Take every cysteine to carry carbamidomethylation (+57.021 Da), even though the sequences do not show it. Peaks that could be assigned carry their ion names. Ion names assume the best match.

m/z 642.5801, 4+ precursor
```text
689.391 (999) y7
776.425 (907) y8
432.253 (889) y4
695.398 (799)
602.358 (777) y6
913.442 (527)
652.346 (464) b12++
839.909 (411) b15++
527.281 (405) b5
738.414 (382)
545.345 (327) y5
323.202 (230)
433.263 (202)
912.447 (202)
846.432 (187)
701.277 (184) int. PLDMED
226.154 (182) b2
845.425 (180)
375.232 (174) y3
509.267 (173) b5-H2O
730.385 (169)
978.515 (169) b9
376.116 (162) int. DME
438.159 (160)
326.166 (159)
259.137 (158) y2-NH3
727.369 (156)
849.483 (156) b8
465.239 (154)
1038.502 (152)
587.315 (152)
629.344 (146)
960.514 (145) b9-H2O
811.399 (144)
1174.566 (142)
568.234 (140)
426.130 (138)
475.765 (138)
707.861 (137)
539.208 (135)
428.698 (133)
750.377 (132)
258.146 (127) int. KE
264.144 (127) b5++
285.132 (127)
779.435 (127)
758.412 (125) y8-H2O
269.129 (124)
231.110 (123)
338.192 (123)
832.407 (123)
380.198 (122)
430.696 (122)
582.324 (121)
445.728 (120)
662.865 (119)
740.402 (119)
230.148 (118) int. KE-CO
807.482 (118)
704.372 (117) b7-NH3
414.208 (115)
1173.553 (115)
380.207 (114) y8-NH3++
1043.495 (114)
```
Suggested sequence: KPTEAPPKEPLDMEDLSSGLGVTR (99%)
Share of listed intensity explained: 51%
Backbone bonds with an ion: 12 of 23
Protein's organism: Mus musculus

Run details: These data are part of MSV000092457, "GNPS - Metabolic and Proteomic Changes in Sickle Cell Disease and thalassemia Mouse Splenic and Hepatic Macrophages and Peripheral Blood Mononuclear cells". Material from Mus musculus was analysed. For digestion, trypsin was used. The spectra were recorded on timsTOF Pro 2.